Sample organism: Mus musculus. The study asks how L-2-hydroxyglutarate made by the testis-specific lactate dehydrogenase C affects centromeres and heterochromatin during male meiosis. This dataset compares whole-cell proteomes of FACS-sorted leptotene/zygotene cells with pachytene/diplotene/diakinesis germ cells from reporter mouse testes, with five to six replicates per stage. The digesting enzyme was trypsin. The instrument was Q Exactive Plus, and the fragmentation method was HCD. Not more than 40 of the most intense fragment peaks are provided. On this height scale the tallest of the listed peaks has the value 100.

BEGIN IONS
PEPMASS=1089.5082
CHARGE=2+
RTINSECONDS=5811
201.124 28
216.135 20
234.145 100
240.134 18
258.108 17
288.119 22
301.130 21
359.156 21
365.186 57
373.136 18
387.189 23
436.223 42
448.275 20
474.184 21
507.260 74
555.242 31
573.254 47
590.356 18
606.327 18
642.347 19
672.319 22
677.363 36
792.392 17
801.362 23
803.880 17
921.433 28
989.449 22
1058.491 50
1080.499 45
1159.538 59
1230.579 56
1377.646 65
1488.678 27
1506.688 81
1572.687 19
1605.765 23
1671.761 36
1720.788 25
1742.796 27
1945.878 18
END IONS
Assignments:
- y2, 234.145
- y3, 365.186
- y4, 436.223
- y5, 507.260
- y6, 606.327
- y7, 677.363
- y8, 792.392
- y9, 921.433
- y10, 1058.491
- y11, 1159.538
- y12, 1230.579
- y13, 1377.646
- y14, 1506.688
- y15, 1605.765
- y16, 1720.788
- y19(2+), 989.449
- b2, 201.124
- b4, 387.189
- b6, 573.254
- b7, 672.319
- b8, 801.362
- b15, 1572.687
- b16, 1671.761
- b17, 1742.796
- y2-H2O, 216.135
- y14-H2O, 1488.678
- b3-H2O, 240.134
- b6-H2O, 555.242
- p-H2O(2+), 1080.499
- internal-GEA, 258.108
- internal-TGE, 288.119
- internal-TGEA, 359.156
- internal-GEAD, 373.136
Best match: VTGEADVEFATHEDAVAAMSK, 0.99
Precursor error: +3.3 ppm
Share of listed intensity explained: 90%
Backbone bonds with an ion: 17 of 20
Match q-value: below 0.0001
Protein match: Heterogeneous nuclear ribonucleoprotein H (Hnrnph1, O35737)
Protein positions: 327-347
Organism: Mus musculus
Precursor neutral mass: 2177.002 Da